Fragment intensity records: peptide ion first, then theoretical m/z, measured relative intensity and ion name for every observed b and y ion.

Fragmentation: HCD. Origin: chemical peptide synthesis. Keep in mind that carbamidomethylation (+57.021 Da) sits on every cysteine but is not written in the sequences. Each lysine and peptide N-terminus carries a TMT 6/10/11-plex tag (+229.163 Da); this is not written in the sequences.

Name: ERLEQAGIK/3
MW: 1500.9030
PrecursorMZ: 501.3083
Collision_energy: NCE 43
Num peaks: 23
258.161 22 b(2)^2+
314.703 3 b(3)^2+
359.213 12 b(1)
376.276 100 y(1)
379.224 29 b(4)^2+
443.253 14 b(5)^2+
478.772 8 b(6)^2+
489.360 22 y(2)
507.283 30 b(7)^2+
515.314 4 b(2)
546.381 50 y(3)
563.825 8 b(8)^2+
572.356 9 y(8)^2+
617.418 29 y(4)
628.398 3 b(3)
745.477 5 y(5)
757.441 8 b(4)
874.520 3 y(6)
885.499 5 b(5)
956.536 2 b(6)
987.604 3 y(7)
1013.558 10 b(7)
1126.642 3 b(8)

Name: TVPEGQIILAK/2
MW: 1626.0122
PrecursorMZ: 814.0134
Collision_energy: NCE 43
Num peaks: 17
331.218 100 b(1)
376.276 29 y(1)
430.286 54 b(2)
447.313 29 y(2)
560.397 26 y(3)
656.382 10 b(4)
673.481 19 y(4)
713.403 5 b(5)
786.565 7 y(5)
841.462 20 b(6)
954.546 11 b(7)
971.645 6 y(7)
1067.630 5 b(8)
1100.688 2 y(8)
1180.714 4 b(9)
1197.740 10 y(9)
1251.751 1 b(10)

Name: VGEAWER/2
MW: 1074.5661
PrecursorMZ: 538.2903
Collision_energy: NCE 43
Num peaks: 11
175.119 100 y(1)
304.162 6 y(2)
329.239 15 b(1)
386.260 8 b(2)
490.241 3 y(3)
515.303 39 b(3)
561.278 15 y(4)
586.340 33 b(4)
690.321 1 y(5)
747.342 10 y(6)
772.419 8 b(5)

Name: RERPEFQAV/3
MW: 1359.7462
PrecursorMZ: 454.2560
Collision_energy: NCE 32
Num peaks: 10
118.086 30 y(1)
189.123 16 y(2)
258.161 1 b(2)^2+
336.211 5 b(3)^2+
384.738 1 b(4)^2+
386.271 1 b(1)
449.259 35 b(5)^2+
522.793 29 b(6)^2+
586.822 100 b(7)^2+
622.341 32 b(8)^2+

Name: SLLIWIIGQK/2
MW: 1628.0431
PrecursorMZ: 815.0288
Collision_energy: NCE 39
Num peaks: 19
317.202 36 b(1)
376.276 35 y(1)
430.286 62 b(2)
487.305 3 y(6)^2+
504.334 13 y(2)
543.370 100 b(3)
561.356 62 y(3)
656.454 73 b(4)
674.440 48 y(4)
787.524 28 y(5)
842.534 41 b(5)
955.618 24 b(6)
973.603 39 y(6)
1068.702 8 b(7)
1086.687 14 y(7)
1125.723 3 b(8)
1199.771 6 y(8)
1253.782 1 b(9)
1312.855 3 y(9)

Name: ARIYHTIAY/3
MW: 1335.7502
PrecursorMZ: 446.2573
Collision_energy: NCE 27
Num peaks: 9
182.081 46 y(1)
253.118 25 y(2)
367.232 1 b(4)^2+
435.761 36 b(5)^2+
486.285 100 b(6)^2+
542.827 71 b(7)^2+
578.345 63 b(8)^2+
870.515 1 b(5)
971.562 2 b(6)

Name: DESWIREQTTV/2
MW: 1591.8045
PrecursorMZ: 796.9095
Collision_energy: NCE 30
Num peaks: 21
118.086 3 y(1)
219.134 31 y(2)
320.182 7 y(3)
345.197 100 b(1)
448.240 4 y(4)
474.240 56 b(2)
508.772 52 b(6)^2+
561.272 33 b(3)
573.293 36 b(7)^2+
637.322 35 b(8)^2+
687.846 36 b(9)^2+
733.384 19 y(6)
738.370 62 b(10)^2+
846.468 16 y(7)
860.435 55 b(5)
1016.536 4 b(6)
1032.547 14 y(8)
1119.579 33 y(9)
1145.579 5 b(7)
1248.622 39 y(10)
1273.637 2 b(8)

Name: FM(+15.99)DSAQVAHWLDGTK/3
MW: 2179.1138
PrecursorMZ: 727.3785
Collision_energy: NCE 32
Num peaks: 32
376.276 15 y(1)
377.239 4 b(1)
474.771 3 y(6)^2+
477.323 7 y(2)
534.345 63 y(3)
543.301 44 y(7)^2+
578.819 9 y(8)^2+
616.800 73 b(9)^2+
628.353 3 y(9)^2+
639.301 11 b(3)
649.372 79 y(4)
692.383 2 y(10)^2+
709.840 38 b(10)^2+
726.333 5 b(4)
727.901 46 y(11)^2+
762.456 100 y(5)
766.382 21 b(11)^2+
771.417 10 y(12)^2+
797.370 9 b(5)
823.895 19 b(12)^2+
828.931 1 y(13)^2+
852.406 2 b(13)^2+
902.448 2 y(14)^2+
902.930 2 b(14)^2+
925.429 31 b(6)
948.535 77 y(6)
1024.497 19 b(7)
1085.594 18 y(7)
1095.534 59 b(8)
1156.631 8 y(8)
1232.593 4 b(9)
1255.700 1 y(9)

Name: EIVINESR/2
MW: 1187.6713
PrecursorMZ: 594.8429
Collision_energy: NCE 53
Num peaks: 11
175.119 43 y(1)
262.151 46 y(2)
359.213 100 b(1)
391.194 2 y(3)
472.297 62 b(2)
505.237 3 y(4)
571.365 27 b(3)
618.321 2 y(5)
684.449 3 b(4)
717.389 1 y(6)
830.473 1 y(7)

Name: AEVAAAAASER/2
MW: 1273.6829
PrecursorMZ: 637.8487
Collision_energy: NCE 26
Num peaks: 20
175.119 100 y(1)
301.207 46 b(1)
304.162 8 y(2)
391.194 8 y(3)
430.250 73 b(2)
462.231 9 y(4)
529.318 38 b(3)
533.268 12 y(5)
600.355 35 b(4)
604.305 15 y(6)
671.393 26 b(5)
675.342 27 y(7)
742.430 44 b(6)
746.379 55 y(8)
813.467 48 b(7)
845.448 57 y(9)
884.504 51 b(8)
971.536 19 b(9)
974.490 57 y(10)
1100.578 65 b(10)